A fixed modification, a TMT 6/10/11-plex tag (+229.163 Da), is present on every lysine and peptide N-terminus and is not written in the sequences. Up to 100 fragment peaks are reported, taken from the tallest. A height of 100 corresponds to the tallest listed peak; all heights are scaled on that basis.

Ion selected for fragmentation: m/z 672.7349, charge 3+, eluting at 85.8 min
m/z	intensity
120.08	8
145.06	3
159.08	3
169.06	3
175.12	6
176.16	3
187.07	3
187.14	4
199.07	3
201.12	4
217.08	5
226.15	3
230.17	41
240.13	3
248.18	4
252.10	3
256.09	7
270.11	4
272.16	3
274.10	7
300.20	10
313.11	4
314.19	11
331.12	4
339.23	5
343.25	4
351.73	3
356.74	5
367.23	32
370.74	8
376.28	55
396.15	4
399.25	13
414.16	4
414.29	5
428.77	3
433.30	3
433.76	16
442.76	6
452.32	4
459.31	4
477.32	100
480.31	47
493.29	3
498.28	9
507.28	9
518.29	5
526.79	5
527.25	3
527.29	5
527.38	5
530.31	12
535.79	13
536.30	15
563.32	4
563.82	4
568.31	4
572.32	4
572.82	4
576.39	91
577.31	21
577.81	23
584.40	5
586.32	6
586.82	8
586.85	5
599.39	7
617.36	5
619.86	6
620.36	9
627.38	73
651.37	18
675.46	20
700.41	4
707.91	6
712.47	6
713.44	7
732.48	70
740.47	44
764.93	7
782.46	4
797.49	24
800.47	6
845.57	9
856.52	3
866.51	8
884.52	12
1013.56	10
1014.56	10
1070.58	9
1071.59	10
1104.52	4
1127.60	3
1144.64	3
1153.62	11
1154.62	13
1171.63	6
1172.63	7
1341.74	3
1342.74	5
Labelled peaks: 376.28: y1 | 477.32: y2 | 576.39: y3 | 675.46: y4 | 732.48: y5 | 845.57: y6 | 367.23: b1 | 480.31: b2 | 627.38: b3 | 314.19: b3^2+ | 740.47: b4 | 370.74: b4^2+ | 797.49: b5 | 399.25: b5^2+ | 884.52: b6 | 442.76: b6^2+ | 1013.56: b7 | 507.28: b7^2+ | 1070.58: b8 | 535.79: b8^2+ | 1171.63: b9 | 586.32: b9^2+ | 1341.74: b11 | 459.31: y2-18 | 866.51: b6-18 | 433.76: b6-18^2+ | 498.28: b7-18^2+ | 526.79: b8-18^2+ | 1153.62: b9-18 | 577.31: b9-18^2+ | 339.23: a1 | 452.32: a2 | 599.39: a3 | 712.47: a4 | 856.52: a6 | 145.06: internal GS | 159.08: internal GT | 169.06: internal EG-18 | 187.07: internal EG | 199.07: internal SE-18 | 201.12: internal VT | 217.08: internal SE | 256.09: internal GSE-18 | 272.16: internal GTL | 274.10: internal GSE | 331.12: internal GSEG | 120.08: imm. F | 230.17: tag ion | 527.29: b8-18^2+ 13C | 536.30: b8^2+ 13C | 577.81: b9-18^2+ 13C | 586.82: b9^2+ 13C | 1014.56: b7 13C | 1071.59: b8 13C | 1154.62: b9-18 13C | 1172.63: b9 13C | 1342.74: b11 13C
What it could be:
* HLFIGSEGTLGVVTK: secure, 99%
Modifications: only the fixed ones; Formula: C87[13C]8H156N20[15N]2O25; Precursor error: +0.4 ppm; Precursor neutral mass: 2015.183 Da

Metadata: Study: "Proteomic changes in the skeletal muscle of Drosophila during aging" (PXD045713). The sample was obtained from Drosophila melanogaster. Sample details: run type: fraction series; strain: w1118; material: thorax (skeletal muscle), male; mixed conditions: age 1 week and 8 weeks; fraction: 8. Protein cleavage by trypsin. Fragmentation by HCD; spectra measured on Orbitrap Fusion.